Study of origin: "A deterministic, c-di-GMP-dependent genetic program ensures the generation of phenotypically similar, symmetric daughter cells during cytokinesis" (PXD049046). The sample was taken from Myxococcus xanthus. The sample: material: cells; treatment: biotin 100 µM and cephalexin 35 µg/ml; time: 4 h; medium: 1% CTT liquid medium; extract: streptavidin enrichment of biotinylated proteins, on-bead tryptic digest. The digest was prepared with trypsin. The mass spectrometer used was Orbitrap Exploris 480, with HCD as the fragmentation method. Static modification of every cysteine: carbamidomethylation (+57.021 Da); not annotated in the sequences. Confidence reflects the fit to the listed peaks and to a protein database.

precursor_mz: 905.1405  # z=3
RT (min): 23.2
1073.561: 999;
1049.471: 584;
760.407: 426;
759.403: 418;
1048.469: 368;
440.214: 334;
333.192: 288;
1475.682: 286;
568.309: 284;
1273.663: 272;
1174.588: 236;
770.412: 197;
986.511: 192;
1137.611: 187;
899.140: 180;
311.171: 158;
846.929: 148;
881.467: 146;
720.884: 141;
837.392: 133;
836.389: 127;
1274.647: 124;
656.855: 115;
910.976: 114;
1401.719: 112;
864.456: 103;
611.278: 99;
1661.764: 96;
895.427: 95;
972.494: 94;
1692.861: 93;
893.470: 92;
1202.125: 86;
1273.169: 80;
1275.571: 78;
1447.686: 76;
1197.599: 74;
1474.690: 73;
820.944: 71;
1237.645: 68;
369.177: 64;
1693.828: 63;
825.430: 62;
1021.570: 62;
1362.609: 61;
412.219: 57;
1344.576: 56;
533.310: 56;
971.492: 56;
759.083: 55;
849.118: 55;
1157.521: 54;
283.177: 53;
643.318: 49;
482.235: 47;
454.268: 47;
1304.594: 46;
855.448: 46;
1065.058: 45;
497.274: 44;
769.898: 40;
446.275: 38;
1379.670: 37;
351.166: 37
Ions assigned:
- 283.177: a_4
- 311.171: b_4
- 369.177: internal PAAE
- 412.219: a_5
- 440.214: b_5
- 454.268: internal EKPV
- 497.274: internal PAAEK
- 568.309: b_6
- 643.318: y_5
- 656.855: b_13^2
- 720.884: b_14^2
- 769.898: y_13^2
- 770.412: b_15^2
- 820.944: b_16^2
- 825.430: y_22^3
- 846.929: y_15^2
- 849.118: y_23^3
- 855.448: b_17-18^2
- 864.456: b_17^2
- 881.467: y_24^3
- 893.470: b_9
- 899.140: prec-18^3
- 910.976: y_16^2
- 986.511: y_8
- 1021.570: b_10
- 1065.058: y_19-17^2
- 1137.611: y_20^2
- 1174.588: y_10
- 1202.125: y_21^2
- 1237.645: y_22^2
- 1273.169: y_23^2
- 1273.663: y_11
- 1401.719: y_12
- 1692.861: y_15
Proposed peptides:
  APAAEKPVEKPGHQVTSPFVGTFYR	99%
Modified residues: none
Mass error: -1.0 ppm
Intensity explained: 44%
Cleavages seen: 15 of 24
Precursor neutral mass: 2712.400 Da
Order not fixed by the main ion series: P7-E9, P11-G12, P18-V20, G21-R25